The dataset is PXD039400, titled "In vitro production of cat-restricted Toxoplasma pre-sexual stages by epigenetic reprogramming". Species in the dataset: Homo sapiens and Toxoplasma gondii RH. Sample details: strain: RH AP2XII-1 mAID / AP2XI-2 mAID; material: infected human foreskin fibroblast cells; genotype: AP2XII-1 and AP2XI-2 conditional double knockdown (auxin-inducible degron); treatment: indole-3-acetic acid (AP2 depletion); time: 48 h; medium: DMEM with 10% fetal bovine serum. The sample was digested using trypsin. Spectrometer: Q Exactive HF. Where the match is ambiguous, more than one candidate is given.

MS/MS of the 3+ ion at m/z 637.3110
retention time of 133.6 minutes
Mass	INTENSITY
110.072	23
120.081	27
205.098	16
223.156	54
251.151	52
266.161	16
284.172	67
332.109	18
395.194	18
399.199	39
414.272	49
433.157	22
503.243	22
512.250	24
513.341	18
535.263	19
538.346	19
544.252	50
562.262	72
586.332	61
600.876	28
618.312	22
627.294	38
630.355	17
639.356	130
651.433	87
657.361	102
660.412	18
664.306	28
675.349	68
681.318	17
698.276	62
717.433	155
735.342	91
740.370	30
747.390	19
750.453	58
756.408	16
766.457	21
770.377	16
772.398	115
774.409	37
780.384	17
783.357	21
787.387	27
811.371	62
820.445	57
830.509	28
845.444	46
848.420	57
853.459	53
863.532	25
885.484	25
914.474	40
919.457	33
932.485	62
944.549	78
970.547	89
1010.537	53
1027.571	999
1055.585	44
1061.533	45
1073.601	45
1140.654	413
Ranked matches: {"FGLTSEDVESAVIYN[Deamidated]HK": "very likely"}
Modified residues: deamidation on N15
Molecular formula: C85H128N20O30
Calculated monoisotopic mass: 1908.9105 Da
Precursor error: +0.3 ppm
Cleavages seen: 9 of 16
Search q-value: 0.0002
Source protein: Uncharacterized protein (BN1205_030370, B9PZT0)
Organism: Toxoplasma gondii
Neutral mass: 1908.911 Da
Order not fixed by the main ion series: F1-G2, L3-V8, H16-K17
Peak labels: 284.172 [y2 +HK]; 399.199 [y3 +N[Deamidated]]; 562.262 [y4 +Y]; 675.349 [y5 +I]; 774.409 [y6 +V]; 845.444 [y7 +A]; 932.485 [y8 +S]; 1061.533 [y9 +E]; 205.098 [b2 +FG]; 266.161 [y2-H2O]; 544.252 [y4-H2O]; 914.474 [y8-H2O]; 110.072 [imm(H)]; 120.081 [imm(F)]